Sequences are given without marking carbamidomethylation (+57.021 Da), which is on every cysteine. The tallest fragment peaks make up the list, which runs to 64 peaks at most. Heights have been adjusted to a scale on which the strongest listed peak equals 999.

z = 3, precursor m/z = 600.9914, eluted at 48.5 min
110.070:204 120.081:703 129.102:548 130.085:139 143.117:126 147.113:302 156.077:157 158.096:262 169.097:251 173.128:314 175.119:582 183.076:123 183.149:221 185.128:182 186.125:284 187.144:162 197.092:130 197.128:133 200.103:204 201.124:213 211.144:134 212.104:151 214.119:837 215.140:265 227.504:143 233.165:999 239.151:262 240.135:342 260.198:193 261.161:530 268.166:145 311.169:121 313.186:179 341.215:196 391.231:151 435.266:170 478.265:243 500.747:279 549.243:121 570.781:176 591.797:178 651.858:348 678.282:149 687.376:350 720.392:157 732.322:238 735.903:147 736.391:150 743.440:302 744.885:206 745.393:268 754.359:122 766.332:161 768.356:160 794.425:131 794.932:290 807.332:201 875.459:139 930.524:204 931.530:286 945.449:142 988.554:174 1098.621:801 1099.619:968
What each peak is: no ion series assigned
Peptide matches: unassigned
Precursor neutral mass: 1799.952 Da

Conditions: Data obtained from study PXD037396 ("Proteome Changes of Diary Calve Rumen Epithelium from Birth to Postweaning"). Biological source: Bos taurus. Experimental condition: strain: Holstein; material: rumen epithelium. The digest was prepared with trypsin. Precursors were fragmented using HCD; instrument: Q Exactive HF.